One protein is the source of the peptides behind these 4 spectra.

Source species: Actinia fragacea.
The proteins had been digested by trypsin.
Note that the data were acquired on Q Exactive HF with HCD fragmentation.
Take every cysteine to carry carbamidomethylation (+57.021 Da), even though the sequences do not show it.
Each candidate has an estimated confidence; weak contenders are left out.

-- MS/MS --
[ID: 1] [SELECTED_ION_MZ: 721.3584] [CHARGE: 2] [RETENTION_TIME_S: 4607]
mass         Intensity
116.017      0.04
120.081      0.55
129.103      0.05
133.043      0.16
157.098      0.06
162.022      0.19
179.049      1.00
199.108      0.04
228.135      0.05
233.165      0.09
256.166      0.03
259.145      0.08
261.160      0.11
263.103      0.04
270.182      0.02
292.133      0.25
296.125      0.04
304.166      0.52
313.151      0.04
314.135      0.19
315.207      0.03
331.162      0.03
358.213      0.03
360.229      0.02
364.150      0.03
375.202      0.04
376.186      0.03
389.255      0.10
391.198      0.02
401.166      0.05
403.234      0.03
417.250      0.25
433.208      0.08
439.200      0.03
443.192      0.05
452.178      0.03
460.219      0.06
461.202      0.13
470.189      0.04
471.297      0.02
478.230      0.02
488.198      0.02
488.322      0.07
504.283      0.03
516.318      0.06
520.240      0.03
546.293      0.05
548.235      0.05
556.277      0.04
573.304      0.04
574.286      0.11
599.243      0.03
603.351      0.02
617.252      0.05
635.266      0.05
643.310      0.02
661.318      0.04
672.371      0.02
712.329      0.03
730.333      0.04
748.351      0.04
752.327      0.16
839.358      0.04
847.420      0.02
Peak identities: 179.049 y1 +C, 292.133 y2 +L, 439.200 y3 +F, 752.327 y6 +PTD, 839.358 y7 +S, 157.098 b2 +GV, 304.166 b3 +F, 417.250 b4 +L, 516.318 b5 +V, 603.351 b6 +S, 672.371 b7-H2O, 129.103 a2, 389.255 a4, 488.322 a5, 199.108 int PT, 233.165 int FL-CO, 261.160 int FL, 263.103 int DF, 296.125 int PTD-H2O, 314.135 int PTD, 360.229 int VFL, 364.150 int TDF, 376.186 int DFL, 401.166 int SPTD, 461.202 int PTDF, 574.286 int PTDFL, 120.081 imm F, 133.043 imm C(cam)
Top candidate: GVFLVSSPTDFLC
Conf.: 0.99

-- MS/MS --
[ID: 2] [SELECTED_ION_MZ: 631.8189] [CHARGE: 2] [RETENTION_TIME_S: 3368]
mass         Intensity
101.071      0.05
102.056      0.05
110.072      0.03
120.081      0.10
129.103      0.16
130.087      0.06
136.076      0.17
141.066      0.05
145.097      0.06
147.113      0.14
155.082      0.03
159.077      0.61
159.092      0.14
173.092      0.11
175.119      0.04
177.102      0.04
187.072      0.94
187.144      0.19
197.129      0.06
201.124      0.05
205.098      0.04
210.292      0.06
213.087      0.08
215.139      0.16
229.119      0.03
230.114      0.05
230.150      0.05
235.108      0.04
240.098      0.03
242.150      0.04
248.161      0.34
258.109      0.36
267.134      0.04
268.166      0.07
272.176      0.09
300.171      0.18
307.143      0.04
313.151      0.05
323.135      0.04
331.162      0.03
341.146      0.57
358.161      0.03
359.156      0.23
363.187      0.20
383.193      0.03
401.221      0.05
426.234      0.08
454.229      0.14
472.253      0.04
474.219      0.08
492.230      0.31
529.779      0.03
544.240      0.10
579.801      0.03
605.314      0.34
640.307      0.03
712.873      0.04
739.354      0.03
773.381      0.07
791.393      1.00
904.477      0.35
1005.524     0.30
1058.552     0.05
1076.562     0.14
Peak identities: 147.113 y1 +K, 248.161 y2 +T, 363.187 y3 +D, 492.230 y4 +E, 605.314 y5 +L, 791.393 y6 +W, 904.477 y7 +I, 1005.524 y8 +T, 1076.562 y9 +A, 187.072 b2 +DA, 258.109 b3 +A, 359.156 b4 +T, 129.103 y1-H2O, 130.087 y1-NH3, 230.150 y2-H2O, 474.219 y4-H2O, 773.381 y6-H2O, 1058.552 y9-H2O, 529.779 y9-H2O²⁺, 240.098 b3-H2O, 341.146 b4-H2O, 454.229 b5-H2O, 640.307 b6-H2O, 159.077 a2, 230.114 a3, 331.162 a4, 145.097 int AT-CO, 155.082 int AT-H2O, 173.092 int AT, 187.144 int TI-CO, 197.129 int TI-H2O, 215.139 int TI, 272.176 int IW-CO, 300.171 int IW, 358.161 int LED, 401.221 int TIW, 472.253 int ATIW, 544.240 int WLED, 102.056 imm E, 159.092 imm W
Top candidate: DAATIWLEDTK
Conf.: 0.99

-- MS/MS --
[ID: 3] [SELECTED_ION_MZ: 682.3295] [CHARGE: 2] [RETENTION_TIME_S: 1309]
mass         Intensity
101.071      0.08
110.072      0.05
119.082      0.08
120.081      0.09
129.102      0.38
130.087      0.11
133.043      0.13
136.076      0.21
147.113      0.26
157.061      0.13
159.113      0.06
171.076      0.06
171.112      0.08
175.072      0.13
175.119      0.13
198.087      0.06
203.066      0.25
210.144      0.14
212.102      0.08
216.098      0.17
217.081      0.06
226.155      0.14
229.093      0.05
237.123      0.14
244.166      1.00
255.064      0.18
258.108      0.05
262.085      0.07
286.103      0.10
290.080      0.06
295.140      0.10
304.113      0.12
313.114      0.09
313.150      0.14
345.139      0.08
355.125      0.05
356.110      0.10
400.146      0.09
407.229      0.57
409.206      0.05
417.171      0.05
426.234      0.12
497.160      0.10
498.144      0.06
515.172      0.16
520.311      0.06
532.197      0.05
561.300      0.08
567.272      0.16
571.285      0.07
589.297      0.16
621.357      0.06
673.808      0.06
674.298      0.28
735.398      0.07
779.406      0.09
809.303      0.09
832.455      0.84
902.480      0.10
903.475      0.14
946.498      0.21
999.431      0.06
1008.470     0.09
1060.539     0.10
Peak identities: 147.113 y1 +K, 244.166 y2 +P, 407.229 y3 +Y, 520.311 y4 +I, 621.357 y5 +T, 735.398 y6 +N, 832.455 y7 +P, 946.498 y8 +N, 1060.539 y9 +N, 203.066 b2 +SD, 304.113 b3 +T, 532.197 b5 +NN, 129.102 y1-H2O, 130.087 y1-NH3, 226.155 y2-H2O, 286.103 b3-H2O, 400.146 b4-H2O, 515.172 b5-NH3, 175.072 a2, 673.808 p-NH3²⁺, 198.087 int TN-H2O, 212.102 int NP, 216.098 int TN, 217.081 int DT, 229.093 int NN, 295.140 int PNT-H2O, 313.150 int PNT, 426.234 int PNTI, 589.297 int PNTIY, 136.076 imm Y
Top candidate: SDTNNPNTIYPK
Conf.: 0.99

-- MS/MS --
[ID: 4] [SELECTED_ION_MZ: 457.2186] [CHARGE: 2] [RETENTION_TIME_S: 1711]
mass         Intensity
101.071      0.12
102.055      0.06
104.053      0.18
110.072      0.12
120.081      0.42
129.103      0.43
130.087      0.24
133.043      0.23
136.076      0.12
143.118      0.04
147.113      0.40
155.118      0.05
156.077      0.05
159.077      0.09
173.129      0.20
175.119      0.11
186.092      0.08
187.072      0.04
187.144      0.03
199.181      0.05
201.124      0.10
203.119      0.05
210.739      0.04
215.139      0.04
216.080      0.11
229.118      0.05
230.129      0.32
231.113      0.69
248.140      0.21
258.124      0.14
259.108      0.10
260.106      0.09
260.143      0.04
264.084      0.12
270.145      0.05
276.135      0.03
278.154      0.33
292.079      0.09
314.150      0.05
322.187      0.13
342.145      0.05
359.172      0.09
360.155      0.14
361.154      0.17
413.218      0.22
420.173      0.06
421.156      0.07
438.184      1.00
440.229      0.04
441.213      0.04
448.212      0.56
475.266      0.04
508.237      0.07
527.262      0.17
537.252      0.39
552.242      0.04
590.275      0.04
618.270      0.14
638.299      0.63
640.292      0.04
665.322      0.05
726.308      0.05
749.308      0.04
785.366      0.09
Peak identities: 147.113 y1 +K, 278.154 y2 +M, 438.184 y3 +C, 537.252 y4 +V, 638.299 y5 +T, 785.366 y6 +F, 276.135 b2 +QF, 129.103 y1-H2O, 130.087 y1-NH3, 260.143 y2-H2O, 420.173 y3-H2O, 421.156 y3-NH3, 258.124 b2-H2O, 259.108 b2-NH3, 359.172 b3-H2O, 360.155 b3-NH3, 618.270 b5-H2O, 749.308 b6-H2O, 101.071 a1, 248.140 a2, 448.212 p-H2O²⁺, 173.129 int TV-CO, 201.124 int TV, 260.106 int VC, 264.084 int CM-CO, 292.079 int CM, 361.154 int TVC, 104.053 imm M, 120.081 imm F, 133.043 imm C(cam)
Top candidate: QFTVCMK
Conf.: 0.99

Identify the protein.
Uncharacterized protein LOC116295464 (LOC116295464, A0A6P8HUT7, Actinia tenebrosa).

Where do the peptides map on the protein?
GVFLVSSPTDFLC (25-37), SDTNNPNTIYPK (250-261), QFTVCMK (276-282), DAATIWLEDTK (523-533).

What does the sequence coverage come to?
6% (43 of 680 residues).